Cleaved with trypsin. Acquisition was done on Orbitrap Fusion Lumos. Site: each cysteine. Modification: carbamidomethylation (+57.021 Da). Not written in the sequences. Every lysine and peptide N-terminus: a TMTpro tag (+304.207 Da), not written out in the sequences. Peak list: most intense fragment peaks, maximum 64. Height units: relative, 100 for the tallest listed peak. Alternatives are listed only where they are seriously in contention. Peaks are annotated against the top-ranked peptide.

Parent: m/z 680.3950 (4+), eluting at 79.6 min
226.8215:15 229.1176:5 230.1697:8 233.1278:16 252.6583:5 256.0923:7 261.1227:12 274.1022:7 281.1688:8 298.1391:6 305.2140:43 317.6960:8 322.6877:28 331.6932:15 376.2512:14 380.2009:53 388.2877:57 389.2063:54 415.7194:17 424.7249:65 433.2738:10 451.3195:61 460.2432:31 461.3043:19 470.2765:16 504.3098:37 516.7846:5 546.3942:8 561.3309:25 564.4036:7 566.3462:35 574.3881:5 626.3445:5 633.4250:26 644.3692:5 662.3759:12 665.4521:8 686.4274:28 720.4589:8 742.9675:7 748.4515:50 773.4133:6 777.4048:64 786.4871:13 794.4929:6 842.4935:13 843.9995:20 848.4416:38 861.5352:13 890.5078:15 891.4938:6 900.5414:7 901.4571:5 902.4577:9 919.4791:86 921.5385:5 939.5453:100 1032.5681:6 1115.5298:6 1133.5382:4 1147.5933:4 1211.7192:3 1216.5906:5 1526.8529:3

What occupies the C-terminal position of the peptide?
Lysine (K)

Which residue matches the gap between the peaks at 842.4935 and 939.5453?
Observed difference: 97.0518. Matching residue: proline (P). Residue mass: 97.0528.

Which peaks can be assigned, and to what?
y1: 451.32
y2: 566.35
y4: 842.49
y5: 939.55
y5^2+: 470.28
y6^2+: 686.43
y7^2+: 742.97
y8^2+: 786.49
y9^2+: 844.00
y10^2+: 900.54
b1: 376.25
b2: 433.27
b3: 504.31
b4: 561.33
b5: 662.38
b6: 777.40
b7: 848.44
b8: 919.48
b9: 1032.57
b10: 1147.59
b13^2+: 890.51
y5-18: 921.54
b5-18: 644.37
internal ID: 229.12
internal PY-28: 233.13
internal GTD-18: 256.09
internal PY: 261.12
internal GTD: 274.10
internal LK: 546.39
internal SLK: 633.43
internal DSLK: 748.45
whole tag: 305.21

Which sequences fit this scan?
AGAGTDAAIDSLKPYLDK
Confidence: 0.99